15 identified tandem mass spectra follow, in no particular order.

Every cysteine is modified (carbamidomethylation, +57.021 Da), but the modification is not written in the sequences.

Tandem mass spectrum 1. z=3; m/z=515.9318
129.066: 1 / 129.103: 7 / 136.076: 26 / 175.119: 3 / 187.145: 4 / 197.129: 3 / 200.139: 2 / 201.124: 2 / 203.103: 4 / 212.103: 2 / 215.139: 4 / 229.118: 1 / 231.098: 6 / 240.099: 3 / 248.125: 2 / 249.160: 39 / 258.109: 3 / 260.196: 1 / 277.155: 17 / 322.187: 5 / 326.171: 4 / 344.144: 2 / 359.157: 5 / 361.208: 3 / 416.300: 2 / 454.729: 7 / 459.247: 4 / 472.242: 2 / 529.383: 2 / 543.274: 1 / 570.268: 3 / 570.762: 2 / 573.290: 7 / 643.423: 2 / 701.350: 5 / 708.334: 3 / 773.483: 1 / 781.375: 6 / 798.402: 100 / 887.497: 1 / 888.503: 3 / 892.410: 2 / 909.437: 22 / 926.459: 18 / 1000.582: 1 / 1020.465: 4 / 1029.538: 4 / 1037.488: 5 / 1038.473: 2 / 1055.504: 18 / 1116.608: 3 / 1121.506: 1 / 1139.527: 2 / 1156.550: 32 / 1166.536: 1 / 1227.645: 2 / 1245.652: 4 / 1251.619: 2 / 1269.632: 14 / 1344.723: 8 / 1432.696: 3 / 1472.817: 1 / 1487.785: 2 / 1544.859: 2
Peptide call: LYITEQPQNHFR
Match confidence: 99%
Other contenders: none
Calculated monoisotopic mass: 1544.7736 Da | Bonds covered: 11 of 11 | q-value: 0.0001
Annotation: y(6) 798.402, a(2) 249.160, y(9) 1156.550, imm(Y) 136.076, y(7)-17 909.437, y(7) 926.459, y(8) 1055.504, b(2) 277.155, y(10) 1269.632, y(4) 573.290, y(6)-17 781.375, int(TE) 231.098, y(8)-18 1037.488, y(5) 701.350, int(TEQ) 359.157, y(2) 322.187, y(3) 459.247, int(IT) 215.139, int(TE-28) 203.103, int(IT-28) 187.145, int(IT-18) 197.129, y(1) 175.119, int(EQ-18) 240.099, y(11) 1432.696, y(11)-17(2+) 708.334, y(9)-17(2+) 570.268, int(EQ) 258.109, int(ITEQ) 472.242, y(10)-18 1251.619, y(9)-17 1139.527, y(8)-17 1038.473

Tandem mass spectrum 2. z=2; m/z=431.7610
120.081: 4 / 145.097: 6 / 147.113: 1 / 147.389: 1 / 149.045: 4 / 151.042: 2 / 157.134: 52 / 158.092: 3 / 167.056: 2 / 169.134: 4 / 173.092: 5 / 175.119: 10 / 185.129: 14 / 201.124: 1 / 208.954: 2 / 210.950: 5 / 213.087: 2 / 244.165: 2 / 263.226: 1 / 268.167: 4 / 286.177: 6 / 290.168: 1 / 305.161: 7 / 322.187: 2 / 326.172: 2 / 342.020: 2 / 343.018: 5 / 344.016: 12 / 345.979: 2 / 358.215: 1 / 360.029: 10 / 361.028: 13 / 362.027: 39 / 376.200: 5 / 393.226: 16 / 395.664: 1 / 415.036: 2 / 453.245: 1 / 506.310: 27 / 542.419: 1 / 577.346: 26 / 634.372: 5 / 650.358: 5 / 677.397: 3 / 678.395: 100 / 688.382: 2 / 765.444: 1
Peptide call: AITALAFR
Match confidence: 99%
Other contenders: none
Calculated monoisotopic mass: 861.5072 Da | Bonds covered: 6 of 7 | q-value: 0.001
Annotation: y(6) 678.395, a(2) 157.134, y(4) 506.310, y(5) 577.346, y(3) 393.226, b(2) 185.129, y(1) 175.119, y(2)-17 305.161, b(3) 286.177, int(TA-28) 145.097, int(TA) 173.092, y(3)-17 376.200, b(3)-18 268.167, imm(F) 120.081, y(1)-17 158.092, y(2) 322.187

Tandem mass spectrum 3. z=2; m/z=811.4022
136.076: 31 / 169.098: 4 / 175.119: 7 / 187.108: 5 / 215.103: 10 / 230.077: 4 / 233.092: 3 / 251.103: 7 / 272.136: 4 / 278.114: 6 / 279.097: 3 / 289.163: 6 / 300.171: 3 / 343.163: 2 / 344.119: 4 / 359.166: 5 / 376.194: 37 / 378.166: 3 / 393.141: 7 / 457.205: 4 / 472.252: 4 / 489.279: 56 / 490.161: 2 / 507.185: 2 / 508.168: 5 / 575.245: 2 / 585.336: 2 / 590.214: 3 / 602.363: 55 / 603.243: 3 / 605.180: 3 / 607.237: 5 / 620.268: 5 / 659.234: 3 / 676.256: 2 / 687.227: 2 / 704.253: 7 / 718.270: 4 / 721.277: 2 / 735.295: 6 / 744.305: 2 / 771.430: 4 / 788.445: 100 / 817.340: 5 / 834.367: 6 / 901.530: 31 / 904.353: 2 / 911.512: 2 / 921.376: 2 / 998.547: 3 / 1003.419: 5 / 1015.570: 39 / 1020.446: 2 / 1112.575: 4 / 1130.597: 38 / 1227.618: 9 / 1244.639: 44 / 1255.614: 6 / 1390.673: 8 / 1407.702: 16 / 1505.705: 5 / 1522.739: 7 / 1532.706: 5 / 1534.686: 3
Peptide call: VDYNDNLWILSNR
Match confidence: 99%
Other contenders: none
Calculated monoisotopic mass: 1620.7896 Da | Bonds covered: 12 of 12 | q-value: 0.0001
Annotation: y(6) 788.445, y(4) 489.279, y(5) 602.363, y(10) 1244.639, y(8) 1015.570, y(9) 1130.597, y(3) 376.194, y(7) 901.530, imm(Y) 136.076, y(11) 1407.702, b(2) 215.103, y(10)-17 1227.618, y(11)-17 1390.673, y(1) 175.119, int(DYN) 393.141, y(12) 1522.739, b(6)-17 704.253, int(DY-28) 251.103, y(2) 289.163, b(7) 834.367, int(YN) 278.114, a(2) 187.108, y(3)-17 359.166, b(5) 607.237, b(7)-17 817.340, int(DYND) 508.168, y(12)-17 1505.705, b(8)-17 1003.419, int(NDNL) 457.205, int(ND) 230.077, y(4)-17 472.252, y(2)-17 272.136, int(NDN) 344.119, y(8)-17 998.547, int(DY) 279.097, int(LW) 300.171, b(3) 378.166, b(5)-17 590.214, int(YNDN) 507.185, y(5)-17 585.336, b(8) 1020.446, int(DNL) 343.163, b(6) 721.277

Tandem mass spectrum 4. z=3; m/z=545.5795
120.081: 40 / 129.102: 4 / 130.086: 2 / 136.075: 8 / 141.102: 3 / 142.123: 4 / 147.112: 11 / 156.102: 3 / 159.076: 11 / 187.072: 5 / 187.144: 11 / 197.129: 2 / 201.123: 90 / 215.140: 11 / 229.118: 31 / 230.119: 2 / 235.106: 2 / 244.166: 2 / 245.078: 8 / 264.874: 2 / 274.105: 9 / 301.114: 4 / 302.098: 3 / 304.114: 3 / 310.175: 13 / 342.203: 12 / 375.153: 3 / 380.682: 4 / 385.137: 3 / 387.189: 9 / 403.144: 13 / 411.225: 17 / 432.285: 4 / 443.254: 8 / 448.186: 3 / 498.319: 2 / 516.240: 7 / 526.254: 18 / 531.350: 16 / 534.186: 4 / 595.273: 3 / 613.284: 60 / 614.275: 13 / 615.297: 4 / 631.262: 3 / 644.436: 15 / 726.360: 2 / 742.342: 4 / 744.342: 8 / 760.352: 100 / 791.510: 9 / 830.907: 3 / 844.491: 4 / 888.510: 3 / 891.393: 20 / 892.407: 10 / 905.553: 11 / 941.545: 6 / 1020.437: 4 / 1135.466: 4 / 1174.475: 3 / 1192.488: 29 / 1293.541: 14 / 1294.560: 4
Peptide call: DIITGDEMFSDTYK
Match confidence: 99%
Other contenders: none
Calculated monoisotopic mass: 1633.7182 Da | Bonds covered: 12 of 13 | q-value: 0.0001
Annotation: y(6) 760.352, a(2) 201.123, y(5) 613.284, imm(F) 120.081, b(2) 229.118, y(10) 1192.488, y(7) 891.393, y(4) 526.254, y(3) 411.225, y(11) 1293.541, y(2) 310.175, int(TGDE) 403.144, b(3) 342.203, int(IT-28) 187.144, int(IT) 215.140, int(TG) 159.076, y(1) 147.112, int(TGD) 274.105, int(ITGD) 387.189, int(DE) 245.078, b(7) 744.342, b(4) 443.254, imm(Y) 136.075, y(6)(2+) 380.682, y(9) 1135.466, y(8) 1020.437, b(6) 615.297, y(6)-18 742.342, y(1)-18 129.102, int(GDE) 302.098, int(SDT) 304.114, y(10)-18 1174.475, y(5)-18 595.273, int(IT-18) 197.129, y(1)-17 130.086, int(FS) 235.106

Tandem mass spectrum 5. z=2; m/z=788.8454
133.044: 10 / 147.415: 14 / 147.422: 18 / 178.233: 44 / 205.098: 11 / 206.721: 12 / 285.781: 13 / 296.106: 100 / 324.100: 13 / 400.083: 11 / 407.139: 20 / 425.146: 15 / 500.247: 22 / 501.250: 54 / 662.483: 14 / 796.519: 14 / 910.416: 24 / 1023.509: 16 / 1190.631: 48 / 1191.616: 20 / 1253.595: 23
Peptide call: CYTELGDYEEAVK
Match confidence: 90%
Other contenders: none
Calculated monoisotopic mass: 1575.6763 Da | Bonds covered: 4 of 12 | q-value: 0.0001
Annotation: a(2) 296.106, y(8) 910.416, y(11) 1253.595, b(3)-18 407.139, y(9) 1023.509, b(3) 425.146, b(2) 324.100, a(1) 133.044

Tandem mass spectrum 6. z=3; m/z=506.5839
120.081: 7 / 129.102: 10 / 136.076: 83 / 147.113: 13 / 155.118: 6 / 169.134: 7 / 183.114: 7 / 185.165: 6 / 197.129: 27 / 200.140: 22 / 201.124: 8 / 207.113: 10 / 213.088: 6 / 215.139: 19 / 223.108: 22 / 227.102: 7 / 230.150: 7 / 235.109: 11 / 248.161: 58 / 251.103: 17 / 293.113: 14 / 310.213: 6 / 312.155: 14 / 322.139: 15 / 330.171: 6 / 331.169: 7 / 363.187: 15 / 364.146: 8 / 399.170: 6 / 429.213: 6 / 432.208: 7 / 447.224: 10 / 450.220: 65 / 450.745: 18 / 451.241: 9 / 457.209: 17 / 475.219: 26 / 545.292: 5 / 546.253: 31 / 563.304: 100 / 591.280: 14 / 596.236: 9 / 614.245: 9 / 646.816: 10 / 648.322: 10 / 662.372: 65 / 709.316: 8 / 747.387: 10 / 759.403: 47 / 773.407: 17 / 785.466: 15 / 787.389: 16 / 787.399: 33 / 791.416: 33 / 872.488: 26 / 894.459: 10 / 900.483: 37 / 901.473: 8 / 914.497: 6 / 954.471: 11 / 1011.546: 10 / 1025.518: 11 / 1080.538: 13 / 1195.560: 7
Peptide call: EISYAYEVLSDTK
Match confidence: 99%
Other contenders: none
Calculated monoisotopic mass: 1516.7297 Da | Bonds covered: 9 of 12 | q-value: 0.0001
Annotation: y(5) 563.304, imm(Y) 136.076, y(6) 662.372, y(4) 450.220, y(2) 248.161, y(7) 791.416, b(5)-18 546.253, b(4)-18 475.219, int(SY-28) 223.108, a(2) 215.139, y(7)-18 773.407, int(SY) 251.103, y(3) 363.187, int(SYA) 322.139, b(3)-18 312.155, int(YE) 293.113, y(1) 147.113, y(9) 1025.518, y(8) 954.471, int(YA) 235.109, y(1)-18 129.102, int(YA-28) 207.113, int(IS) 201.124, b(6)-18 709.316, y(4)-18 432.208, int(IS-18) 183.114, y(2)-18 230.150, y(5)-18 545.292

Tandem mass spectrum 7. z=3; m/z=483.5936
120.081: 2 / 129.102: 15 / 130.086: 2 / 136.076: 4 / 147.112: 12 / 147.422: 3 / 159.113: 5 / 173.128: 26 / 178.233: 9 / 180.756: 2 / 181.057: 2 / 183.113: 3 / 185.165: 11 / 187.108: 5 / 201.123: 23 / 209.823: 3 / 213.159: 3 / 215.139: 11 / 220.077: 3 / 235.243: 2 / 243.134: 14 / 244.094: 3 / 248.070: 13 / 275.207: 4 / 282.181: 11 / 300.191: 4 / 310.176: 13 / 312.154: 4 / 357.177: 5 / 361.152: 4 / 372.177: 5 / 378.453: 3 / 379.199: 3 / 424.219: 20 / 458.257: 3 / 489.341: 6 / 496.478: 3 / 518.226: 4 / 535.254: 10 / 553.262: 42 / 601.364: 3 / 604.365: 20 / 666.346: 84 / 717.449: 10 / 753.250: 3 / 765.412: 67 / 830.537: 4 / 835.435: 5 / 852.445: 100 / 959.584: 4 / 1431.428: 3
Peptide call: SCLEELLDTIKK
Match confidence: 90%
Other contenders: none
Calculated monoisotopic mass: 1447.7592 Da | Bonds covered: 9 of 11 | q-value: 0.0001
Annotation: y(5) 604.365, y(1)-18 129.102, b(2) 248.070, y(1) 147.112, y(6) 717.449, y(4) 489.341, y(8) 959.584, y(2) 275.207, b(3) 361.152, y(7) 830.537, y(10)(2+) 601.364, a(2) 220.077, y(1)-17 130.086

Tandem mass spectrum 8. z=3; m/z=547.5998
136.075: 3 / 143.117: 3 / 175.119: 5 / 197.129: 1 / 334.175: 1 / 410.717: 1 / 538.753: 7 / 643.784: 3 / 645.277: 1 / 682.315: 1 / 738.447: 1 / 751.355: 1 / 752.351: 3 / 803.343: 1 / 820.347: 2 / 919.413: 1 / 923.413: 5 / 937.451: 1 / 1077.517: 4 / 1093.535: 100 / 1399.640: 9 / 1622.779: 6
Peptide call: QLIDRPDGTYCFR
Match confidence: 90%
Other contenders: none
Calculated monoisotopic mass: 1639.7777 Da | Bonds covered: 5 of 12 | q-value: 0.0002
Annotation: y(11) 1399.640, y(1) 175.119, y(10)(2+) 643.784, imm(Y) 136.075, b(7)-18(2+) 410.717, y(6) 803.343, y(4) 645.277

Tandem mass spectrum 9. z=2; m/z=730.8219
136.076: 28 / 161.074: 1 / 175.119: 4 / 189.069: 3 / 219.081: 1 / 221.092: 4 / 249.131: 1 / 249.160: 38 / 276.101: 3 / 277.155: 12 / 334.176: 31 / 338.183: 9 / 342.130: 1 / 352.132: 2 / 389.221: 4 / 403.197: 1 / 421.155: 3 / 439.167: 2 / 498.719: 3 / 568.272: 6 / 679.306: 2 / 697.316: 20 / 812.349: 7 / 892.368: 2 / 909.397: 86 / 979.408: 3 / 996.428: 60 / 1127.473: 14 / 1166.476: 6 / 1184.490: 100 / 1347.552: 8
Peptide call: LYGMSPDETEYR
Match confidence: 99%
Other contenders: none
Calculated monoisotopic mass: 1459.6289 Da | Bonds covered: 10 of 11 | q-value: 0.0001
Annotation: y(10) 1184.490, y(7) 909.397, y(8) 996.428, a(2) 249.160, b(3) 334.176, imm(Y) 136.076, y(5) 697.316, y(9) 1127.473, b(2) 277.155, y(2) 338.183, y(11) 1347.552, y(6) 812.349, y(10)-18 1166.476, y(4) 568.272, int(YG) 221.092, y(1) 175.119, int(GMS) 276.101, y(8)-17 979.408, int(GM) 189.069, y(8)(2+) 498.719, int(YGM) 352.132, int(YGMS) 439.167, y(7)-17 892.368, y(5)-18 679.306, int(MS) 219.081, int(GM-28) 161.074, int(PDE) 342.130

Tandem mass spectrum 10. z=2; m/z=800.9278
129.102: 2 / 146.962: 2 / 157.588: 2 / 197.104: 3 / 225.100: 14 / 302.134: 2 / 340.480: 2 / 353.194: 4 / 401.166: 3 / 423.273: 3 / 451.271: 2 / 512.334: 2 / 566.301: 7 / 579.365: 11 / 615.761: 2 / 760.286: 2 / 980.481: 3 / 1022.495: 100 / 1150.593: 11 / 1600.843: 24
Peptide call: LISHKPETEPFFR
Match confidence: 90%
Other contenders: none
Calculated monoisotopic mass: 1599.8409 Da | Bonds covered: 3 of 12 | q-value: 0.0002
Annotation: y(8) 1022.495, precursor 1600.843, int(SH) 225.100, b(5) 579.365, y(9) 1150.593, y(4) 566.301, int(SHK) 353.194, a(4) 423.273, int(SH-28) 197.104, b(4) 451.271

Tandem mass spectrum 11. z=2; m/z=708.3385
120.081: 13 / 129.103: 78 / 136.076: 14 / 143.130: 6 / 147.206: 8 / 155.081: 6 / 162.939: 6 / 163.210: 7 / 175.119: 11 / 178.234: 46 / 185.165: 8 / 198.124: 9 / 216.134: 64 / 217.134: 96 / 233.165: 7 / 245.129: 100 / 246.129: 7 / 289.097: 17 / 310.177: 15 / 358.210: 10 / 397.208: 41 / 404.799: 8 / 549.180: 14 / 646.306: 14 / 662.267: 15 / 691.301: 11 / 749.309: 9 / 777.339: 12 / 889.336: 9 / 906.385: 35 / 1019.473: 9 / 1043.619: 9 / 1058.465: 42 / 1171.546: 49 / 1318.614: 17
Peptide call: PFICQMEISKY
Match confidence: 90%
Other contenders: none
Calculated monoisotopic mass: 1414.6625 Da | Bonds covered: 8 of 10
Annotation: b(2) 245.129, a(2) 217.134, int(SK) 216.134, y(9) 1171.546, y(8) 1058.465, y(3) 397.208, b(7) 906.385, int(CQ) 289.097, y(10) 1318.614, y(2) 310.177, int(CQME) 549.180, imm(Y) 136.076, b(5) 646.306, imm(F) 120.081, b(6) 777.339, b(3) 358.210, int(SK-18) 198.124, b(8) 1019.473

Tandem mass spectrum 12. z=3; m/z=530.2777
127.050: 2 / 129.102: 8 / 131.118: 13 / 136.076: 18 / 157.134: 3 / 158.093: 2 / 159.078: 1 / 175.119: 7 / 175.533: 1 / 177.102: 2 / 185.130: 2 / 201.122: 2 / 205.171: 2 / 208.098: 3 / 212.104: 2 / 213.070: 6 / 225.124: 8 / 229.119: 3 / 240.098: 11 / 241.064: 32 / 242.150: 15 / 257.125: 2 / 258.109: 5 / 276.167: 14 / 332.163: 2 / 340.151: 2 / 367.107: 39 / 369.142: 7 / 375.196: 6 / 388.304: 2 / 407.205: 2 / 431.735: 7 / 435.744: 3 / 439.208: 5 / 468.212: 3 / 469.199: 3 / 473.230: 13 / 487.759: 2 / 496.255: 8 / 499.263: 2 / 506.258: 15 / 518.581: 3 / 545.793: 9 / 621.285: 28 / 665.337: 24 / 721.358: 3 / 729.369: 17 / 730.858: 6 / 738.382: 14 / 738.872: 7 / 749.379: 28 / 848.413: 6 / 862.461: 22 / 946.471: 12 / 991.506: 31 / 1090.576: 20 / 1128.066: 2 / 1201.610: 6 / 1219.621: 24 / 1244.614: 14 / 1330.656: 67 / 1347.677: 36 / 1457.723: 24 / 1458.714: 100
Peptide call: IQQEVEIKDTETR
Match confidence: 99%
Other contenders: none
Calculated monoisotopic mass: 1587.8104 Da | Bonds covered: 10 of 12 | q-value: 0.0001
Annotation: y(12)-17 1458.714, y(11)-17 1330.656, y(11) 1347.677, y(8) 991.506, y(5) 621.285, y(6) 749.379, y(11)-18(2+) 665.337, y(10) 1219.621, y(12)-18 1457.723, y(7) 862.461, y(9) 1090.576, y(12)-18(2+) 729.369, b(2) 242.150, y(4) 506.258, y(2) 276.167, int(QE-18) 240.098, y(9)(2+) 545.793, y(8)(2+) 496.255, b(2)-17 225.124, y(7)(2+) 431.735, y(1) 175.119, y(10)-18 1201.610, y(6)(2+) 375.196, int(QE) 258.109, int(EV) 229.119, int(QQ) 257.125, y(1)-17 158.093, int(EV-28) 201.122

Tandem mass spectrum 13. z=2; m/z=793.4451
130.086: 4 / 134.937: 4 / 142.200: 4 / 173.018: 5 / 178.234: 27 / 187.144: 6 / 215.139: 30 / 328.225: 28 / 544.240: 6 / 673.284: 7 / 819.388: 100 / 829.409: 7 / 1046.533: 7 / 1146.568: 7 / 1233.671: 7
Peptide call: TLLIVNIPPYADEK
Match confidence: 90%
Other contenders: none
Calculated monoisotopic mass: 1584.8763 Da | Bonds covered: 4 of 13 | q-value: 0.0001
Annotation: y(7) 819.388, b(2) 215.139, b(3) 328.225, int(PPYADE) 673.284, y(9) 1046.533, a(2) 187.144, int(PPYAD) 544.240, y(1)-17 130.086

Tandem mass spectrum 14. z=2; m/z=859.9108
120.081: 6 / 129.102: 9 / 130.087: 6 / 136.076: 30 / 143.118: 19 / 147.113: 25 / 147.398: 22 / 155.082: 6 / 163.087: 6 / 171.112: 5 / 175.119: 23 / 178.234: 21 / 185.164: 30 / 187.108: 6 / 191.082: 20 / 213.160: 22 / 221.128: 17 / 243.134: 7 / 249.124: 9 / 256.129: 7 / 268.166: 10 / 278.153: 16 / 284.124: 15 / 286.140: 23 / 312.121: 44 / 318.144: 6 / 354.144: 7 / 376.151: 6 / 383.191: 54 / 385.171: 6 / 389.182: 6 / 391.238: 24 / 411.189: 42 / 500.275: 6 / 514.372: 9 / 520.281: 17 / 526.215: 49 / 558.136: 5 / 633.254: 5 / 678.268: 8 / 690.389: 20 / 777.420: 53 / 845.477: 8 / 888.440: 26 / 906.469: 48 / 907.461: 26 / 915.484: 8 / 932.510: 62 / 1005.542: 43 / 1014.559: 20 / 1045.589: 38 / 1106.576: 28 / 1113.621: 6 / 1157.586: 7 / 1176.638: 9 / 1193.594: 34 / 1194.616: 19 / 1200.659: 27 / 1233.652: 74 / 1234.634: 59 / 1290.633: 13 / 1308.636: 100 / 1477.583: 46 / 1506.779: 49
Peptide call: [Gln->pyro-Glu]-QEAVDSTVESGLELMK
Match confidence: 99%
Other contenders: none
Calculated monoisotopic mass: 1717.8080 Da | Bonds covered: 12 of 15 | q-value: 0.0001
Annotation: y(12) 1308.636, a(4) 383.191, y(7) 777.420, b(5) 526.215, y(8) 906.469, b(3) 312.121, y(9) 1005.542, b(4) 411.189, y(10) 1106.576, y(8)-18 888.440, y(1) 147.113, y(3) 391.238, int(AVD) 286.140, y(6) 690.389, int(AV-28) 143.118, y(4) 520.281, y(2) 278.153, a(3) 284.124, y(12)-18 1290.633, y(1)-18 129.102, int(LE) 243.134, y(1)-17 130.087, int(AV) 171.112

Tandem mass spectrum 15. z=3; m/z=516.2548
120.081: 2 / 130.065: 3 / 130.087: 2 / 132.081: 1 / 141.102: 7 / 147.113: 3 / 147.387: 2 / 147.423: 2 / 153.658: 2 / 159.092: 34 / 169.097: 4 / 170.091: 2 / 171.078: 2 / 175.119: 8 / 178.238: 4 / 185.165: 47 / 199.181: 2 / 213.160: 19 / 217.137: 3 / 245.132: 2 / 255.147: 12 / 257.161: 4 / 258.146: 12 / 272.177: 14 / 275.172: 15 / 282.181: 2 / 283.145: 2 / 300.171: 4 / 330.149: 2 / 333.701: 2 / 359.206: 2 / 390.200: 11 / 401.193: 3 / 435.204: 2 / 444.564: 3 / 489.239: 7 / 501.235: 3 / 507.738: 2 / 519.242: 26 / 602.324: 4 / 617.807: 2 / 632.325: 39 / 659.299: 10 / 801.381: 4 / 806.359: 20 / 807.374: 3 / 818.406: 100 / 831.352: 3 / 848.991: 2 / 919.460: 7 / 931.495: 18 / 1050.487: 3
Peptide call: QSPALMLFSHEMR
Match confidence: 90%
Other contenders: none
Calculated monoisotopic mass: 1545.7432 Da | Bonds covered: 7 of 12 | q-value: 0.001
Annotation: y(6) 806.359, y(5) 659.299, y(1) 175.119, y(7) 919.460, y(8) 1050.487, y(3) 435.204, imm(F) 120.081, y(10)(2+) 617.807, y(5)(2+) 330.149

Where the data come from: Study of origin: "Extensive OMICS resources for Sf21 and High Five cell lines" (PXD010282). The study covers Spodoptera frugiperda and Trichoplusia ni. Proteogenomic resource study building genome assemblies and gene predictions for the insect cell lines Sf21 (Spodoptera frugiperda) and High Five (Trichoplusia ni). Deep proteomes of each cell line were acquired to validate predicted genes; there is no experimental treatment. Digestion was done with trypsin. Processing: isotope clusters collapsed and converted to charge 1; other peaks left as measured.